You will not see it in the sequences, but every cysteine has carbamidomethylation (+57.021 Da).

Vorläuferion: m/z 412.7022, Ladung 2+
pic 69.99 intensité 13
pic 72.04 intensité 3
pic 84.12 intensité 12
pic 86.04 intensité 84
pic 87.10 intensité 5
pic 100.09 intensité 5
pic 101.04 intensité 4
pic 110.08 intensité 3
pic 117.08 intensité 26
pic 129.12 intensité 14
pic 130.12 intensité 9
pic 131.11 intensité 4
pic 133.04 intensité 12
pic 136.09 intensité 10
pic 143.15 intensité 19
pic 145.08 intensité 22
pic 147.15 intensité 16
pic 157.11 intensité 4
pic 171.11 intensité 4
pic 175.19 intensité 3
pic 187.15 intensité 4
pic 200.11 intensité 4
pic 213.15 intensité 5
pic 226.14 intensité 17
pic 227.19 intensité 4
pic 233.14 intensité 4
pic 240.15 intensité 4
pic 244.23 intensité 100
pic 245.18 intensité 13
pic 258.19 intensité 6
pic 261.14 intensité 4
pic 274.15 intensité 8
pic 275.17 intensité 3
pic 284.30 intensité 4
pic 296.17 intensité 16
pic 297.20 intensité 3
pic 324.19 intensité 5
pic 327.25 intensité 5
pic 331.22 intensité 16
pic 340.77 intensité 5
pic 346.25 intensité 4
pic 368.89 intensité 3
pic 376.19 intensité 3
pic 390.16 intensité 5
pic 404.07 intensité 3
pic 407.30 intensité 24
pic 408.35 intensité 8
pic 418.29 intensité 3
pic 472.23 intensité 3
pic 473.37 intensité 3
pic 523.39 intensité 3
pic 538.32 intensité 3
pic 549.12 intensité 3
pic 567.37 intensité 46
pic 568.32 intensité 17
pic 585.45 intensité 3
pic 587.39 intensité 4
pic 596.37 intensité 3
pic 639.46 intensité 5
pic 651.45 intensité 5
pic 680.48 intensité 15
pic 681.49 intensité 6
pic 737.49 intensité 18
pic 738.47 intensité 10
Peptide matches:
* SGLCYPK (confident, 99%)
PTMs: only the fixed ones
Bond coverage: 6 of 6
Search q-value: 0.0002
From protein: Micronemal protein 4 (MIC4, Q9XZH7)
Residues: 463-469
Taxon: Toxoplasma gondii
Peak assignments:
| m/z | ion |
|---|---|
| 147.15 | y1 |
| 244.23 | y2 |
| 407.30 | y3 |
| 567.37 | y4 |
| 680.48 | y5 |
| 340.77 | y5^2 |
| 737.49 | y6 |
| 145.08 | b2 |
| 258.19 | b3 |
| 418.29 | b4 |
| 129.12 | y1-18 |
| 226.14 | y2-18 |
| 240.15 | b3-18 |
| 117.08 | a2 |
| 69.99 | immonium P |
| 86.04 | immonium L/I |
| 136.09 | immonium Y |
| 408.35 | y3+i |
| 568.32 | y4+i |
| 681.49 | y5+i |
| 738.47 | y6+i |

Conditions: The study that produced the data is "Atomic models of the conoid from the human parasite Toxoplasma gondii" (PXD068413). Sampled organism(s): Toxoplasma gondii. Digestion of the proteins employed trypsin. Instrument used: Orbitrap Eclipse. Fragment masses are of low resolution, good to about 0.5 m/z.